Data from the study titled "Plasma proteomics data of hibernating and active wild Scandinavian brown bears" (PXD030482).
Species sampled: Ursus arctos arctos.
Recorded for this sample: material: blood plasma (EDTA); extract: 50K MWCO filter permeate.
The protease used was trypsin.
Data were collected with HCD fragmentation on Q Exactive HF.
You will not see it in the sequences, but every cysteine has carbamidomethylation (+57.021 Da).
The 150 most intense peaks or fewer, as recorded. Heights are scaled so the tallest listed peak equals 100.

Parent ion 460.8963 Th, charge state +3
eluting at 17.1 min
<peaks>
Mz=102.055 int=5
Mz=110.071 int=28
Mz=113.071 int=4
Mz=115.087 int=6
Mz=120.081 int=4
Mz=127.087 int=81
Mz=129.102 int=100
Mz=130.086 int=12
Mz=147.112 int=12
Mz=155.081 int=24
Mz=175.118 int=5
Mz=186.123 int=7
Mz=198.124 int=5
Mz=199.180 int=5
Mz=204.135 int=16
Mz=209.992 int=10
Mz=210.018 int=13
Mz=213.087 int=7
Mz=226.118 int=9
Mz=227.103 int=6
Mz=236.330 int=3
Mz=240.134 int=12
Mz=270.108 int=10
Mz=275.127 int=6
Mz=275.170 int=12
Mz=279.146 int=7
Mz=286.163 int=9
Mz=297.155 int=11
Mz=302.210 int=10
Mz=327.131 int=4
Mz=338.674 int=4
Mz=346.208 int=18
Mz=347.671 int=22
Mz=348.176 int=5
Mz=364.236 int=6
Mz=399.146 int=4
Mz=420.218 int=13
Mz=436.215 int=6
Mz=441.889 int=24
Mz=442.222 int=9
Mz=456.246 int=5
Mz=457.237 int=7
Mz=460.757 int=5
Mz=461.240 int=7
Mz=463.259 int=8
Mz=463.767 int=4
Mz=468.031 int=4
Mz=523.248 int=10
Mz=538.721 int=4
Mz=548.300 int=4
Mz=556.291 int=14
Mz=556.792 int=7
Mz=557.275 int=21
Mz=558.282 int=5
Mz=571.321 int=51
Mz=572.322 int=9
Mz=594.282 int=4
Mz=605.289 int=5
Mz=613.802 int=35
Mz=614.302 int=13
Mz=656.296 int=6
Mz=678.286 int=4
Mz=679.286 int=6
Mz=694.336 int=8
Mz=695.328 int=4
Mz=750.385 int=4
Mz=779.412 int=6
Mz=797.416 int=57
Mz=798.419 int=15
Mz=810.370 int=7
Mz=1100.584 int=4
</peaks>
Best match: GPN(deam)GEKPEPQAAGK, probability 0.99
Formula: C58H93N17O22
Precursor mass error: -0.8 ppm
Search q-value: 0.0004
Neutral mass: 1379.667 Da
Order not shown by the fragments: P7-E8, P9-Q10
Annotation:
- imm E, 102.06
- a2, 127.09
- y1-H2O, 129.10
- y1-NH3, 130.09
- y1, 147.11
- b2, 155.08
- y2-H2O, 186.12
- PQ-CO internal, 198.12
- y2, 204.14
- PN(deam) internal, 213.09
- PQ internal, 226.12
- PE internal, 227.10
- b3, 270.11
- y3, 275.17
- y6^2+, 286.16
- PQA internal, 297.16
- b4, 327.13
- y4, 346.21
- y13^3+, 441.89
- y13^3+ isotope, 442.22
- y5-NH3, 457.24
- y9^2+, 463.26
- PEPQA internal, 523.25
- y11^2+, 556.29
- y11^2+ isotope, 556.79
- y6, 571.32
- y6 isotope, 572.32
- y12-NH3^2+, 605.29
- y12^2+, 613.80
- y12^2+ isotope, 614.30
- y8-H2O, 779.41
- y8, 797.42
- y8 isotope, 798.42
- b8, 810.37